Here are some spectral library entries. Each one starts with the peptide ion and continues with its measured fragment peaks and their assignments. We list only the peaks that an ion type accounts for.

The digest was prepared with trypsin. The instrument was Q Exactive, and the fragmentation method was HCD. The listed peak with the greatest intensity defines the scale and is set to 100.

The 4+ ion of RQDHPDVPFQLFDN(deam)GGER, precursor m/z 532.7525
    (158.092 18) y1-NH3
    (175.119 78) y1
    (361.184 35) y3
    (373.188 32) int(PFQ)
    (375.167 73) b6++
    (400.192 13) b3
    (418.204 75) y4
    (424.703 100) b7++
    (473.230 36) b8++
    (494.257 22) b12+++
    (494.590 24) b12+++ iso1
    (516.207 14) y5-NH3
    (537.256 45) b4
    (546.766 21) b9++
    (648.257 59) y6
    (749.331 41) b6
    (795.329 37) y7
    (848.398 64) b7
Est. probability: 98%

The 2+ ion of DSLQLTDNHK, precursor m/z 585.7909
    (84.045 18) imm Q-NH3
    (84.081 17) imm K-NH3
    (86.097 100) imm L/I
    (101.071 23) imm Q
    (110.072 36) imm H
    (129.102 22) y1-H2O
    (130.086 8) y1-NH3
    (147.113 12) y1
    (173.128 7) int(SL-CO)
    (175.071 13) a2
    (185.055 5) b2-H2O
    (201.123 4) int(SL)
    (203.066 18) b2
    (214.154 3) int(LQ-CO)
    (242.149 15) int(LQ)
    (252.109 9) int(NH)
    (266.161 6) y2-H2O
    (284.172 11) y2
    (298.140 22) b3-H2O
    (316.149 6) b3
    (381.186 4) y3-NH3
    (398.214 11) y3
    (419.213 3) y7-H2O++
    (419.706 6) y7-NH3++
    (468.182 4) int(TDNH)
    (513.238 5) y4
    (596.281 6) y5-H2O
    (597.263 7) y5-NH3
    (614.288 22) y5
    (709.356 7) y6-H2O
    (710.346 8) y6-NH3
    (727.371 23) y6
    (837.414 4) y7-H2O
    (838.405 19) y7-NH3
    (855.425 6) y7
Est. probability: 99%

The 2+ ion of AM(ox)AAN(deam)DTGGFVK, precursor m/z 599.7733
    (84.081 47) imm K-NH3
    (104.053 20) imm M
    (120.081 32) imm F
    (129.102 57) y1-H2O
    (130.087 37) y1-NH3
    (147.113 64) y1
    (155.082 47) b2-CH4SO
    (191.084 18) a2
    (219.080 100) b2
    (226.119 25) b3-CH4SO
    (246.181 14) y2
    (290.118 67) b3
    (363.167 14) int(TGGF)
    (393.251 15) y3
    (450.275 11) y4
    (507.293 11) y5
    (608.341 47) y6
    (723.368 32) y7
    (838.393 48) y8
    (909.429 23) y9
    (980.472 46) y10
Est. probability: 99%

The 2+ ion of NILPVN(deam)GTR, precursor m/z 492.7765
    (70.066 44) imm P
    (72.081 11) imm V
    (74.061 3) imm T
    (86.097 100) imm L/I
    (87.056 12) a1
    (112.087 5) imm R-NH3
    (158.092 5) y1-NH3
    (169.134 4) int(PV-CO)
    (175.119 26) y1
    (197.128 5) int(PV)
    (200.139 79) a2
    (211.144 5) int(LP)
    (228.134 38) b2
    (322.672 7) y6++
    (323.208 4) b3-H2O
    (333.188 29) y3
    (341.218 5) b3
    (431.188 4) y4-NH3
    (448.215 31) y4
    (547.282 6) y5
    (644.336 45) y6
    (757.419 16) y7
Est. probability: 99%